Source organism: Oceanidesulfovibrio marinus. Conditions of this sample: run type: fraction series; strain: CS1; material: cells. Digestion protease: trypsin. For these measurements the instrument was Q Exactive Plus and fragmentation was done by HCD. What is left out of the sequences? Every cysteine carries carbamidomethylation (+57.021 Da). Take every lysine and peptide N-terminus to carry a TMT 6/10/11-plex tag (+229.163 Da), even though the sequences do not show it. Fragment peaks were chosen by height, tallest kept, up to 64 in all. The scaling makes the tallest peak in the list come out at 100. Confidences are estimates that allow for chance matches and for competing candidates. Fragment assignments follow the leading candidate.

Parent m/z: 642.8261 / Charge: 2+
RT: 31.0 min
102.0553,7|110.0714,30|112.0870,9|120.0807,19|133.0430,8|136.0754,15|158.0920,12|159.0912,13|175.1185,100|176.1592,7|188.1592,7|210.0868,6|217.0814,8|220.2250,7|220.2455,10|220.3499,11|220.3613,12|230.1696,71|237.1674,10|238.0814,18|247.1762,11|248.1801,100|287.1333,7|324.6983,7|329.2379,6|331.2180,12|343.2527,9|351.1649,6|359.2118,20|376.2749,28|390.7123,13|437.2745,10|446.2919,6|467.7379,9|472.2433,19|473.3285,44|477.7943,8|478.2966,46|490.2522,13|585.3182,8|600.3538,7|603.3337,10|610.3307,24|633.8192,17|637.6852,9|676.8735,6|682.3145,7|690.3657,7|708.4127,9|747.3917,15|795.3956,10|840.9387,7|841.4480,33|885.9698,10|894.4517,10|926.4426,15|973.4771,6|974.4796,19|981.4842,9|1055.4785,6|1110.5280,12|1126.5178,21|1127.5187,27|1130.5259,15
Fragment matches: 175.1185: y(1), 682.3145: y(6), 795.3956: y(7), 926.4426: y(8), 359.2118: b(1), 490.2522: b(2), 603.3337: b(3), 690.3657: b(4), 747.3917: b(5), 894.4517: b(6), 981.4842: b(7), 1110.5280: b(8), 158.0920: y(1)-17, 287.1333: y(2)-17, 472.2433: b(2)-18, 585.3182: b(3)-18, 331.2180: a(1), 633.8192: precursor-18^2, 102.0553: imm E, 112.0870: imm R-17, 120.0807: imm F, 230.1696: cleaved tag
Candidate sequences:
1. EMLSGFSER | 99%
Mods: only the fixed ones | Calculated mass: 1283.6383 Da | Mass error: -0.5 ppm | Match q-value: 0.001 | Precursor neutral mass: 1283.638 Da | Residues the ladder does not order: none